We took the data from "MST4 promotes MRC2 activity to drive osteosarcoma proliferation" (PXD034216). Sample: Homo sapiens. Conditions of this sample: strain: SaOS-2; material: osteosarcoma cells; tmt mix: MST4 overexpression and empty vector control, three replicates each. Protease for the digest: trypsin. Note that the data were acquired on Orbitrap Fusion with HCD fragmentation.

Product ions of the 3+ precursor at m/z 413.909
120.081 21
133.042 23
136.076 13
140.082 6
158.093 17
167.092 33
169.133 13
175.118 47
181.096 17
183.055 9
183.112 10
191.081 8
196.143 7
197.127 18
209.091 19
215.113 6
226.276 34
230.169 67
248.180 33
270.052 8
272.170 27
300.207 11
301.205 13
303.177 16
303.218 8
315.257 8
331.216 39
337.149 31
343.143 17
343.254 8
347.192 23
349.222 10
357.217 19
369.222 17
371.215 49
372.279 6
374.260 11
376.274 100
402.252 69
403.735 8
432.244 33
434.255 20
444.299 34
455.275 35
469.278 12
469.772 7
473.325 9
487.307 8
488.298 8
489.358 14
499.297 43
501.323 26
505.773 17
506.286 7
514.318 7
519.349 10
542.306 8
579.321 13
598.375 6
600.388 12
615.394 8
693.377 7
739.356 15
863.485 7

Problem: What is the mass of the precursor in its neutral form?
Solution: 1238.705 Da; that is (m/z − 1.00728) times 3.

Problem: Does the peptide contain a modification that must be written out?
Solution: Affirmative: a TMT 6/10/11-plex tag on the N-terminus and carbamidomethylation on H4.

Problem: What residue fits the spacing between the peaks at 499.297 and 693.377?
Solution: That is a gap of 194.080, so it matches histidine (H) with carbamidomethylation (residue mass 194.080).

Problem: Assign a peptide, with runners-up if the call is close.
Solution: {"[+229.1629]-FGIH[+57.0215]PVAGR": "very likely, 90%"}

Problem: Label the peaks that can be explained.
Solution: 230.17: intact tag | 371.22: b4^2+ | 175.12: y1 | 499.30: y5 | 432.24: y8^2+ | 347.19: y6^2+ | 120.08: immonium F | 434.26: b2 | 158.09: y1-NH3 | 303.18: y3 | 469.28: b6^2+ | 519.35: a3 | 403.74: y7^2+ | 863.49: y8 | 693.38: y6 | 215.11: y2-NH3

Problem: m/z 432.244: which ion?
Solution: Assignment for m/z 432.244: y8^2+, i.e. the last 8 residues (GIHPVAGR), charge 2+.

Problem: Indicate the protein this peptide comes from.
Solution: NAD(P) transhydrogenase, mitochondrial (NNT, Q13423), residues 960 to 968.

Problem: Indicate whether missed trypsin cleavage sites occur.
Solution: Count: 0.

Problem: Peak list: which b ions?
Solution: b2, b4 and b6.